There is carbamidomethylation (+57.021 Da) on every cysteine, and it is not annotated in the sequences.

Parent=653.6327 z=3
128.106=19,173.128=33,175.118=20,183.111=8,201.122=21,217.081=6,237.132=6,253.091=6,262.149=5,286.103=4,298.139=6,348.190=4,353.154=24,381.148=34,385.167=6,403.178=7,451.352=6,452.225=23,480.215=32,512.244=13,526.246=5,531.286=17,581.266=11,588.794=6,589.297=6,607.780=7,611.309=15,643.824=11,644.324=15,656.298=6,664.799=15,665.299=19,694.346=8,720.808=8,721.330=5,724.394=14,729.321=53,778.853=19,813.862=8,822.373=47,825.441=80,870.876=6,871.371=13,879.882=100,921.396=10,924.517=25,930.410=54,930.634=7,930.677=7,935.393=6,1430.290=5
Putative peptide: VTDSVENYNSENRFER (confident)
Elemental formula: C81H123N25O32; Monoisotopic mass: 1957.8766 Da; Mass error: -0.2 ppm; Bonds covered: 9 of 15; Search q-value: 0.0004; Protein: Enhanced Nuclear RnaI (RNAi), T. Duchaine (enri-2, Q22725); Location: 23-38; Protein's organism: Caenorhabditis elegans; Stretches of unproven order: N9-E15
Marked peaks:
ion	m/z
y14^2	879.88
y15^2	930.41
y11^2	729.32
y13^2	822.37
a2	173.13
b2	201.12
y1	175.12
y12^2	778.85
y10^2 iso1	665.30
y10^2	664.80
y14-17^2	871.37
y15-18^2	921.40
y11-17^2	720.81
y13-17^2	813.86
b2-18	183.11
y9^2	607.78
b4	403.18
y14-18^2	870.88
internal TD	217.08
b3-18	298.14
b4-18	385.17
y8^2	526.25

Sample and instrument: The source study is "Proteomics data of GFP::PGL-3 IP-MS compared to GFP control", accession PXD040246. The sample was taken from Caenorhabditis elegans. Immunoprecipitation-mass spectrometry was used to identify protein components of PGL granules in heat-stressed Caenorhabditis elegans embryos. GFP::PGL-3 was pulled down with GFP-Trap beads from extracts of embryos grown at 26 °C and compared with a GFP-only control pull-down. Experimental condition: material: embryos; treatment: heat stress (26 °C); extract: GFP-Trap immunoprecipitation. The peptides result from digestion with trypsin. The fragmentation method was HCD, and the measurements were made on Orbitrap Exploris 480.